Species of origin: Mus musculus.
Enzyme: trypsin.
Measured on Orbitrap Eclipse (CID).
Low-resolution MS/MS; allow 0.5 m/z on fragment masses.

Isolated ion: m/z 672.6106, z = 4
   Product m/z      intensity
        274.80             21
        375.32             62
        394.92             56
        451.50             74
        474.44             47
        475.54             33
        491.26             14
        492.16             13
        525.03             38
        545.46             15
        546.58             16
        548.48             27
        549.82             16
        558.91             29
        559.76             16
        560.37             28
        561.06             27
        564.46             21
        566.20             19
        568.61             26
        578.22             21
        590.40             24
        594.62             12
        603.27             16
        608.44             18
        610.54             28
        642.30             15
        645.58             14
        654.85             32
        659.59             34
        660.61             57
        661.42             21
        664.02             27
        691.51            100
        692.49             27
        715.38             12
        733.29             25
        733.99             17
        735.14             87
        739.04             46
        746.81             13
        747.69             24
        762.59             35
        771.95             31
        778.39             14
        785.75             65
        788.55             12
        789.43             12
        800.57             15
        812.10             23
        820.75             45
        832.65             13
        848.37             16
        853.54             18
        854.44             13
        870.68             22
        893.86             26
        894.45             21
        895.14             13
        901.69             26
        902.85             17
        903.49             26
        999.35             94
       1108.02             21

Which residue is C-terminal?
R = arginine.

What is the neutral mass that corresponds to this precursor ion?
From (m/z − 1.00728) × 4 we get 2686.413 Da.

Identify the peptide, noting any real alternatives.
[TMTpro]-SVSLPIFSSFVTSQDENAVSLR
Chance of being right: 0.99

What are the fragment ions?
y3 = 375.32 | y7++ or b5++ = 394.92 | y4 = 474.44 | y5 = 545.46 | y11++ = 610.54 | y6 = 659.59 | b4 = 691.51 | b4 M+1 = 692.49 | b11++ = 735.14 | b12++ = 785.75 | y7 or b5 = 788.55 | y15++ = 820.75 | b6 = 901.69 | b6 M+1 = 902.85 | y8 = 903.49 | y18++ = 999.35

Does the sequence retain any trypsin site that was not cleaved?
None were missed.

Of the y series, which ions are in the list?
y3, y4, y5, y6, y8, y11, y15 and y18.

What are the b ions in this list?
b4, b6, b11 and b12.

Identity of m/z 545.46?
The ion y5 accounts for m/z 545.46: the last 5 residues (AVSLR), charge 1+.